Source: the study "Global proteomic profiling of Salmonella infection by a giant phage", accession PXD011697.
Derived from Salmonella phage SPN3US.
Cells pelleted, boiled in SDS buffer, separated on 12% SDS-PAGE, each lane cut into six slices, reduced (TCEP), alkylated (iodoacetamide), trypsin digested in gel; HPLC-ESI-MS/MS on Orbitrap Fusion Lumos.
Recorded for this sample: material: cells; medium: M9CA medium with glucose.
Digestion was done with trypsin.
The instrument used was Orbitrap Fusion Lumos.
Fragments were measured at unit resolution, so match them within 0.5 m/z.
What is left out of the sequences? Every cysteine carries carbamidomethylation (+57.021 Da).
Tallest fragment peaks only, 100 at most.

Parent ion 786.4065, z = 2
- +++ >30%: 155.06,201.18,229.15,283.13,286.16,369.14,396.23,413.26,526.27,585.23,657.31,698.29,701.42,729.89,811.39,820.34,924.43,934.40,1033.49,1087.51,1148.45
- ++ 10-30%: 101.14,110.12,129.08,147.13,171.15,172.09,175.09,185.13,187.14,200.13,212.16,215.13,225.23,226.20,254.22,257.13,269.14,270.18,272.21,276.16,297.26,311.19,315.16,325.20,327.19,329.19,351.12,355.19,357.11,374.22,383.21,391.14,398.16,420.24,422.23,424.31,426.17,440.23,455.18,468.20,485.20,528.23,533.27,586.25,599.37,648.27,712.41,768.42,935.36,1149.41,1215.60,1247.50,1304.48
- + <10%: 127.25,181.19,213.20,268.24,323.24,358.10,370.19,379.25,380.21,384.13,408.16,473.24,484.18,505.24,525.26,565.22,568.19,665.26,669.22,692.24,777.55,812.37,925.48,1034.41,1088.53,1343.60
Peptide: LGPGVDVNYMLHTR - 99%
PTMs: none
Theoretical neutral mass: 1570.7926 Da
Bond coverage: 13 of 13
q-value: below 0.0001
Order not shown by the fragments: none
Assignments:
imm. H	110.12
b2	171.15
y1	175.09
b3	268.24
y2	276.16
b4	325.20
y3	413.26
b5	424.31
y4	526.27
y5	657.31
y12(2+)	701.42
y13(2+)	729.89
parent-18(2+)	777.55
y6	820.34
y7	934.40
y7+i	935.36
y8	1033.49
y8+i	1034.41
y9	1148.45
y9+i	1149.41
y10	1247.50
y11	1304.48